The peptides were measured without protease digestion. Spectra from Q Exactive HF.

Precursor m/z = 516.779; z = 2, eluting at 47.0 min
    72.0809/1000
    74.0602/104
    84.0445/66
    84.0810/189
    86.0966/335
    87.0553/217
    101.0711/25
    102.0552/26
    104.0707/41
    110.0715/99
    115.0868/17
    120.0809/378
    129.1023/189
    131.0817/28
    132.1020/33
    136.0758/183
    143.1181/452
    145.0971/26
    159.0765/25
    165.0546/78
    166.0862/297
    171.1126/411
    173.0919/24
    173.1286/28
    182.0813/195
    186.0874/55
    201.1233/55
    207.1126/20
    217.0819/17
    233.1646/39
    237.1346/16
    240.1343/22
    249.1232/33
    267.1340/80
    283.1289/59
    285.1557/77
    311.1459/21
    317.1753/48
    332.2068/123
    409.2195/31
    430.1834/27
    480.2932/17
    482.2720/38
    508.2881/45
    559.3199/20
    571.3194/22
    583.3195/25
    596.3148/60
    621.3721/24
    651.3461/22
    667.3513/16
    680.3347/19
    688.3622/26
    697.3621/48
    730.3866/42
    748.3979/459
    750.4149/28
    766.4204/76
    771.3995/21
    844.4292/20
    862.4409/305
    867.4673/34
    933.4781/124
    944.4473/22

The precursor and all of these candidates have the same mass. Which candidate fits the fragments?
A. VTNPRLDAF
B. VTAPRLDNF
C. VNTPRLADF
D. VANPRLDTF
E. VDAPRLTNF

Selected: D, VANPRLDTF. The b and y ions that match come to 4 for A, 4 for B, 3 for C, 10 for D and 3 for E.

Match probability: 99%
Marked peaks: [(72.0809, "imm. V"), (74.0602, "imm. T"), (86.0966, "imm. L/I"), (87.0553, "imm. N"), (120.0809, "imm. F"), (143.1181, "a2"), (166.0862, "y1"), (171.1126, "b2"), (186.0874, "internal-AN"), (217.0819, "internal-DT"), (249.1232, "y2-H2O"), (267.1340, "y2"), (285.1557, "b3"), (482.2720, "internal-PRLD"), (583.3195, "internal-PRLDT"), (651.3461, "y5"), (730.3866, "y6-H2O"), (748.3979, "y6"), (766.4204, "b7"), (844.4292, "y7-H2O"), (862.4409, "y7"), (867.4673, "b8"), (933.4781, "y8")]